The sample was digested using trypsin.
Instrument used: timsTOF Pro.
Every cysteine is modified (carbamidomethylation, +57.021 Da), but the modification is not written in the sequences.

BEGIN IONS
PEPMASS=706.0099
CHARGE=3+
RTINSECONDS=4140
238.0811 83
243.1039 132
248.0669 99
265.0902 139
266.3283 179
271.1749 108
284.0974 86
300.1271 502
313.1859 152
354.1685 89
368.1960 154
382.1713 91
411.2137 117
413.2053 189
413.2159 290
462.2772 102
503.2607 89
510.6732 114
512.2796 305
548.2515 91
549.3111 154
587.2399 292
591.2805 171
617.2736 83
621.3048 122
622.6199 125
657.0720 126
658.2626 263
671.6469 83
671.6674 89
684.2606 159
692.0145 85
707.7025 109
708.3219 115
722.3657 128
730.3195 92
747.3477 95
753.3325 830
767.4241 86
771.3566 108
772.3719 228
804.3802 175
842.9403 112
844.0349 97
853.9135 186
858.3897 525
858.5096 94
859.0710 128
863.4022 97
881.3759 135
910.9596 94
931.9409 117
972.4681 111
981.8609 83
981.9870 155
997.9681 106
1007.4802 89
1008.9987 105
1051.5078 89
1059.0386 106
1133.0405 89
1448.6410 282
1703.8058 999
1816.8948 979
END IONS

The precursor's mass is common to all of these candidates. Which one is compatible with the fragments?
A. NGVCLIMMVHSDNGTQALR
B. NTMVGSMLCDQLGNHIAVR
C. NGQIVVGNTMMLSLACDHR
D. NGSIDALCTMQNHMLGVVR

Result: C, NGQIVVGNTMMLSLACDHR. b and y ions matched to peaks: 0 for A, 0 for B, 12 for C and 0 for D.

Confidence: high, 99%
Fragment assignments:
1703.8058  y15
1816.8948  y16
753.3325  y13++
858.3897  y7
300.1271  b3
512.2796  b5
587.2399  y4
413.2159  b4
1448.6410  y12
658.2626  y5
771.3566  y6
617.2736  y10++